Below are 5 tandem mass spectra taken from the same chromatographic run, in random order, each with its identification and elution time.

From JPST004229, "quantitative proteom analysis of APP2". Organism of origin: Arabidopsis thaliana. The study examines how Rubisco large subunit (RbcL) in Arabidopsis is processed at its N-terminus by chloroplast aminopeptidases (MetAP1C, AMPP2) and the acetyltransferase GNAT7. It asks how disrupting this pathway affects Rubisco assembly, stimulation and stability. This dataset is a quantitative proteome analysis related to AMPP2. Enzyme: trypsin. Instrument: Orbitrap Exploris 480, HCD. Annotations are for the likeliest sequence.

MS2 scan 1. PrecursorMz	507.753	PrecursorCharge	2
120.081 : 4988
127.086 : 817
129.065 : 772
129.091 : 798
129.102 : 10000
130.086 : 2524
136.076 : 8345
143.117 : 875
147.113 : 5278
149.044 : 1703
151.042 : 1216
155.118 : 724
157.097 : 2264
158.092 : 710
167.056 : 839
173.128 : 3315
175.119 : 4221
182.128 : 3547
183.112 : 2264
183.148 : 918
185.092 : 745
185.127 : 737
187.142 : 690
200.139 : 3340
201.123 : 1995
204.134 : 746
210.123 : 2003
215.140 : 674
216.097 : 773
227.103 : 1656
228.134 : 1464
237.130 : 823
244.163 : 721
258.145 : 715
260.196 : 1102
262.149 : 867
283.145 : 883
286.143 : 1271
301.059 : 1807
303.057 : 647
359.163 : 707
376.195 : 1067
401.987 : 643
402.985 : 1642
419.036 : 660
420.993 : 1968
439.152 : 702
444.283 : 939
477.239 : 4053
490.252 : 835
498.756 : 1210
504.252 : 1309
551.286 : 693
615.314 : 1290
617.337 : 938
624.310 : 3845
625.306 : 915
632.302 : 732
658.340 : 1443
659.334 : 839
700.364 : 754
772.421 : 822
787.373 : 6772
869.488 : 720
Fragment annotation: imm. F 120.08, imm. Y 136.08, y(1)-NH3 158.09, y(1) 175.12, a(2) 200.14, b(2)-H2O 210.12, b(2) 228.13, y(2) 262.15, y(3)-NH3 359.16, y(3) 376.20, y(4) 477.24, y(5) 624.31, y(6) 787.37
ID: QVYFTNSR
Estimated confidence: confident
RT (min): 22.0

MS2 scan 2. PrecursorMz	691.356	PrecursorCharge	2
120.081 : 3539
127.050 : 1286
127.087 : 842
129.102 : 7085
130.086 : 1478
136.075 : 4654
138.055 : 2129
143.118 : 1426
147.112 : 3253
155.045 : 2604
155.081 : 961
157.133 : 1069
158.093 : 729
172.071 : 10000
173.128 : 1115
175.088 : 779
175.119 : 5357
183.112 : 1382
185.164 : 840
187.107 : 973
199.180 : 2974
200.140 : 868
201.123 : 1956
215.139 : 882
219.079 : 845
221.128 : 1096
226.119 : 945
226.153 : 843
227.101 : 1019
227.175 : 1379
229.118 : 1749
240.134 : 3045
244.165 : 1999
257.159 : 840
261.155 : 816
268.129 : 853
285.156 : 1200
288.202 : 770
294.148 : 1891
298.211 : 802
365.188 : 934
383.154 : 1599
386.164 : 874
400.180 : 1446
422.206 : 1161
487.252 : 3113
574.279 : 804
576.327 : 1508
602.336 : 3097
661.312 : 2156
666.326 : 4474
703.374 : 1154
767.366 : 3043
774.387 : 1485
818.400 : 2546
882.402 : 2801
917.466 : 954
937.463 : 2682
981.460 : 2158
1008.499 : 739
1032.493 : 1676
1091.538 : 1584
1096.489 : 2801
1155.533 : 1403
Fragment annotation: y(1)-H2O 129.10, y(1)-NH3 130.09, imm. Y 136.08, y(1) 147.11, a(2) 199.18, b(2) 227.18, y(2) 261.16, b(3) 298.21, y(4) 487.25, y(5) 574.28, y(6) 661.31, b(6)-H2O 703.37, y(7) 774.39, y(8) 937.46, y(10)-CH4SO 1091.54, y(10) 1155.53
ID: LLAM(ox)YLSSPENK
Estimated confidence: confident
Likely co-fragmented peptide: GNIDVDTPFGAM(ox)K, charge 2, m/z 690.83; its peaks: b(2) 172.07, b(3) 285.16, y(2) 294.15, b(4) 400.18, y(4) 422.21, y(6) 666.33, y(8) 882.40, y(10) 1096.49
RT (min): 39.0

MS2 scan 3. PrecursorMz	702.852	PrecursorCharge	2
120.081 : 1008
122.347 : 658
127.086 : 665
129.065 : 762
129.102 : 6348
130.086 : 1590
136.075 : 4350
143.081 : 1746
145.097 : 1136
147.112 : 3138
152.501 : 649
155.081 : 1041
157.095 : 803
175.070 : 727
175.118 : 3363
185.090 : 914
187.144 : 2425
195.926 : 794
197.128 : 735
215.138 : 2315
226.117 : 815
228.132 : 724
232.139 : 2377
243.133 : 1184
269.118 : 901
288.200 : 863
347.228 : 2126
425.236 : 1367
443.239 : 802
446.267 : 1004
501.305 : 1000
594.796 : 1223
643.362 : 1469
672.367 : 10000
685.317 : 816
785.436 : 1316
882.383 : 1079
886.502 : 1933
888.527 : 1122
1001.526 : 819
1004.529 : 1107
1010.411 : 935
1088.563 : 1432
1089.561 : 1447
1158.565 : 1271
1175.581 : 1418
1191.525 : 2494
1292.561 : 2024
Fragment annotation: b(2) 143.08, y(1) 175.12, y(4) 446.27, y(6) 672.37, y(7) 785.44, y(8) 886.50, y(9) 1001.53, y(10) 1088.56, y(10) M+1 1089.56, y(11)-NH3 1158.57, y(11) 1175.58
ID: AASSSDTLPEGLTR
Estimated confidence: confident
RT (min): 31.9

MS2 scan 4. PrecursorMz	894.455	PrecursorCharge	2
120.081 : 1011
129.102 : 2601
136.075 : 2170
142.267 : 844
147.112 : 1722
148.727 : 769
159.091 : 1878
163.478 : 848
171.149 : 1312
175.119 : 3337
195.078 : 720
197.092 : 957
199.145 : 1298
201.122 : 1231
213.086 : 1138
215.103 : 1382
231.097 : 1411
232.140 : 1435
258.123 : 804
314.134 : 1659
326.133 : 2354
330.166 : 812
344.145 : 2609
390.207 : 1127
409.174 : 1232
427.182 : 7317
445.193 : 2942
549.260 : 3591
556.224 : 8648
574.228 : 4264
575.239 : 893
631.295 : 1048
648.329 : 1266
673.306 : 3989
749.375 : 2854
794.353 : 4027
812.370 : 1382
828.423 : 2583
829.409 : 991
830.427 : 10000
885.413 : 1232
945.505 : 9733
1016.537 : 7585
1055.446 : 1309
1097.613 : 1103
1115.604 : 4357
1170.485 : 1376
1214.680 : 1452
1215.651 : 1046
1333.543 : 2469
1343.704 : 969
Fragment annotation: y(1)-H2O 129.10, y(1) 147.11, int VV-CO 171.15, b(2)-H2O 197.09, int VV 199.15, int VT 201.12, int TE-H2O 213.09, b(2) 215.10, int TE 231.10, b(3)-H2O 326.13, int TEV 330.17, b(3) 344.15, b(4)-H2O 427.18, b(4) 445.19, y(6) 549.26, b(5)-H2O 556.22, b(5) 574.23, y(7)-NH3 631.30, y(7) 648.33, b(6) 673.31, y(8) 749.38, y(17)-NH3^2+ 829.41, y(9)-H2O 830.43, y(10) 945.51, y(11) 1016.54, y(12) 1115.60, y(13) 1214.68, y(14) 1343.70
ID: (ac)-ATETEVVAPVTVSNGGSK
Estimated confidence: confident
RT (min): 42.2

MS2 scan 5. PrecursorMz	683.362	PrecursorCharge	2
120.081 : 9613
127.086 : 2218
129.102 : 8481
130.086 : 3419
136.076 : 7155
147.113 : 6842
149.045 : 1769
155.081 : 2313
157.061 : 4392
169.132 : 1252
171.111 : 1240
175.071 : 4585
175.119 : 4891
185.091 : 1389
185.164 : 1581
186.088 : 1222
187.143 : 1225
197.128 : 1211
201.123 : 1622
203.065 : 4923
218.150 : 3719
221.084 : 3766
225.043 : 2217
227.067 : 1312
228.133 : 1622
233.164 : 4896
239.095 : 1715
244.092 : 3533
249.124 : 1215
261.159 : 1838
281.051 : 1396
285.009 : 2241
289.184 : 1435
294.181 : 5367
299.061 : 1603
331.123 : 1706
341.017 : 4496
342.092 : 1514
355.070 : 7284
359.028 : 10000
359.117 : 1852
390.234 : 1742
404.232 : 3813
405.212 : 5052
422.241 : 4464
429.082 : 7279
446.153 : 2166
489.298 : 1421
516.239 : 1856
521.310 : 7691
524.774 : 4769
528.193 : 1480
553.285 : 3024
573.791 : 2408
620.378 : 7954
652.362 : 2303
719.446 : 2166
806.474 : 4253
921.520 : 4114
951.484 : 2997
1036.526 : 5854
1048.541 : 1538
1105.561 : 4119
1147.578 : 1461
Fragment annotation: imm. F 120.08, y(1)-H2O 129.10, y(1)-NH3 130.09, imm. Y 136.08, y(1) 147.11, y(2)-NH3 201.12, y(2) 218.15, a(2) 233.16, b(2) 261.16, y(3) 289.18, y(4) 390.23, y(5) 489.30, y(10)^2+ 524.77, y(11)^2+ 553.29, y(6) 652.36, y(9) 951.48, y(10) 1048.54, y(11) 1105.56
ID: IFGPGNQYVTAAK
Estimated confidence: confident
RT (min): 36.1